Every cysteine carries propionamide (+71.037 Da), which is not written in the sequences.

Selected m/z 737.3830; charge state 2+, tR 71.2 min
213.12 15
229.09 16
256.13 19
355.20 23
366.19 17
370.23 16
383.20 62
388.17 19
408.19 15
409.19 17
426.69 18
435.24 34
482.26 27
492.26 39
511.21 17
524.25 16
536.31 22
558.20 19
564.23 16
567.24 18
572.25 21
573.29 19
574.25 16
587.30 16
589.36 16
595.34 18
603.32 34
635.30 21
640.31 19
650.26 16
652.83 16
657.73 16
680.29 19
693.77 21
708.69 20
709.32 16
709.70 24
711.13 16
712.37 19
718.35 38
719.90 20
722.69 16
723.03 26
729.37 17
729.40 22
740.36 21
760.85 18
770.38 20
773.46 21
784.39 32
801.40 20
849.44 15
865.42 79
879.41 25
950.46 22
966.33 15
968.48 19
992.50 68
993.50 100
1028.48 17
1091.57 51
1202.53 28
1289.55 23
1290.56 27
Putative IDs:
* [Gln->pyro-Glu]-QATVVLNCVGPYR (0.90)
Molecular formula: C65H104N18O19S
Bond coverage: 5 of 12
Source protein: Saccharopine dehydrogenase-like oxidoreductase (SCCPDH, Q8NBX0)
Location: 91-103
Order not fixed by the main ion series: Q1-V4, N7-V9, P11-R13
Peak labels: 256.13 a3 | 383.20 b4 | 435.24 y3 | 482.26 b5 | 492.26 y4 | 587.30 y10-NH3(2+) | 595.34 b6 | 865.42 b8-H2O | 879.41 y7 | 992.50 y8 | 1091.57 y9

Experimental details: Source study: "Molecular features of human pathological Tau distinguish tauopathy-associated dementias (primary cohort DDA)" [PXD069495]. organism=Homo sapiens. Conditions of this sample: material: cerebral cortex; clinical group: Alzheimer disease; extract: sarkosyl-insoluble fraction. Protein digestion was performed with trypsin. Spectra from timsTOF Pro.